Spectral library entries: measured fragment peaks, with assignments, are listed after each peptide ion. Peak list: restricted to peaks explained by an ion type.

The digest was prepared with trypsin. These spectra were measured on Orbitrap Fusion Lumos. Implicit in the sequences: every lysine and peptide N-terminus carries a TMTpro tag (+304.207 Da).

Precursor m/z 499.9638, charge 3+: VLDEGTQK
226.164 5 y1++
229.118 4 LD internal
245.077 8 DE internal
281.678 18 y2-NH3++
290.193 3 y2++
305.214 18 tag ion
332.202 2 y3-NH3++
340.717 2 y3++
360.222 8 y4-H2O++
376.287 13 a1
404.283 57 b1
451.319 100 y1
517.366 38 b2
561.364 5 y2-H2O
562.351 34 y2-NH3
579.377 37 y2
632.393 87 b3
680.424 4 y3
719.438 4 y4-H2O
733.440 8 a4
737.448 2 y4
761.435 27 b4
818.457 29 b5
891.514 2 a6
901.494 7 b6-H2O
919.506 3 b6
How sure: 0.99